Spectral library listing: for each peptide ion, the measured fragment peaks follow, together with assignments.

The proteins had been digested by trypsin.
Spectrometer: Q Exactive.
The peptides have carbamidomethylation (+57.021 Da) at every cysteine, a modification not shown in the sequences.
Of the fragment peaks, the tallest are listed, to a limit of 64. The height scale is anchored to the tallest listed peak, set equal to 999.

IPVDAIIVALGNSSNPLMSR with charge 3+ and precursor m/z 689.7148
1062.498(999) (y10)
603.329(997) (y5)
609.361(880) (b6)
722.445(650) (b7)
804.403(630) (y7)
496.277(604) (b5)
891.434(502) (y8)
1045.475(490) (y10-NH3)
1005.478(435) (y9)
821.513(411) (b8)
717.372(346) (y6)
779.467(332)
383.192(311) (int PVDA)
892.549(310) (b9)
708.429(310)
312.155(174) (int PVD)
393.191(160) (y3)
581.366(158) (a6)
1175.584(142) (y11)
468.282(139) (a5)
262.151(125) (y2)
988.455(121) (y9-NH3)
1158.560(99) (y11-NH3)
175.119(90) (y1)
211.144(87) (b2)
506.275(83) (y4)
1044.489(81) (y10-H2O)
586.302(79) (y5-NH3)
1246.615(78) (y12)
666.383(76)
413.240(76) (int DAII)
183.150(66) (a2)
1229.596(65) (y12-NH3)
700.343(62) (y6-NH3)
583.344(59)
300.155(59) (int DAI)
512.309(56)
185.129(55) (int AI)
157.134(52) (int AI-CO)
169.134(52) (int PV-CO)
694.450(52) (a7)
680.388(47)
1027.465(46)
595.346(46)
202.082(46) (int NS)
683.317(39)
987.470(39) (y9-H2O)
591.349(37) (b6-H2O)
376.164(37) (y3-NH3)
793.484(36)
425.240(36) (b4)
567.314(35)
873.421(34) (y8-H2O)
478.266(31) (b5-H2O)
172.071(31) (int GN)
704.431(31) (b7-H2O)
197.129(31) (int PV)
397.281(30) (int AIIV)
468.318(29)
284.197(29) (int IVA)
259.104(28) (int GNS)
751.473(28)
622.334(28)
342.184(26) (int PLM)
Estimated confidence: secure, 99%

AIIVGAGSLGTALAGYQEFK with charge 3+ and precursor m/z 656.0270
842.405(999) (y7)
771.367(938) (y6)
185.129(459) (b2)
157.134(450) (a2)
955.489(388) (y8)
957.428(317)
298.213(311) (b3)
837.436(311)
1184.596(273) (y11)
658.259(254)
294.181(246) (y2)
1056.501(230)
1193.560(194)
136.074(188) (imm. Y)
1026.526(168) (y9)
1166.585(158) (y11-H2O)
609.325(138)
405.215(130) (y3-H2O)
714.345(124) (y5)
551.283(121) (y4)
597.293(118)
147.113(115) (y1)
256.093(111)
722.410(107)
185.165(106) (int IV-CO)
240.134(101)
1322.595(100)
534.255(95) (y4-NH3)
258.109(80) (int QE)
251.103(80)
423.223(79) (y3)
1065.540(76)
175.119(68)
1076.565(68)
292.129(66) (int YQ)
696.370(65)
484.204(64)
478.194(63) (int GYQE)
809.453(62)
1127.575(60) (y10)
253.192(59)
368.193(56)
198.692(54)
341.182(54)
403.230(53)
738.417(53)
372.177(53)
710.384(52)
217.082(52)
349.151(51) (int GYQ)
355.162(50)
544.217(50)
423.271(49)
1007.542(49)
171.077(46)
695.339(46)
193.097(46)
922.537(42) (b11-H2O)
249.099(41)
213.160(40) (int IV)
469.243(40) (y8-H2O^2)
1738.797(40)
228.135(40) (int VGA)
532.275(40)
Estimated confidence: secure, 99%